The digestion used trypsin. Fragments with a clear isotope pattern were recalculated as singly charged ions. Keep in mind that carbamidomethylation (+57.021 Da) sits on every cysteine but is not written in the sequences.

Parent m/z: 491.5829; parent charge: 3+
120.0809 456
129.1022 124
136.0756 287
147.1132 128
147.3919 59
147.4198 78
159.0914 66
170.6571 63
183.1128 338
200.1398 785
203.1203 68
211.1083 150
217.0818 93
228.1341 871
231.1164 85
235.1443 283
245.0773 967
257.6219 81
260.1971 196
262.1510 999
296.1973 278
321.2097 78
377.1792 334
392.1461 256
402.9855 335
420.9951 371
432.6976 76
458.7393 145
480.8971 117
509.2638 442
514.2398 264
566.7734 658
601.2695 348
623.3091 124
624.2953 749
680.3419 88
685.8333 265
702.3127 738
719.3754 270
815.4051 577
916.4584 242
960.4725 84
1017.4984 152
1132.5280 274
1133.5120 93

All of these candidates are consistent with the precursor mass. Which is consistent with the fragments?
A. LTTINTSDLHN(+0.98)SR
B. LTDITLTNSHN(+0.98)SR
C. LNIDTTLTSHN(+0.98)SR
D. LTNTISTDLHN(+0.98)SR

C: LNIDTTLTSHN(+0.98)SR. Matched b and y fragment ions: 5 for A, 6 for B, 14 for C and 5 for D.

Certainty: 0.99
Peaks accounted for: 262.1510 is y2; 377.1792 is y3; 514.2398 is y4; 257.6219 is y4(2+); 601.2695 is y5; 702.3127 is y6; 815.4051 is y7; 916.4584 is y8; 1017.4984 is y9; 1132.5280 is y10; 566.7734 is y10(2+); 623.3091 is y11(2+); 680.3419 is y12(2+); 228.1341 is b2; 211.1083 is b2-NH3; 200.1398 is a2; 217.0818 is int. DT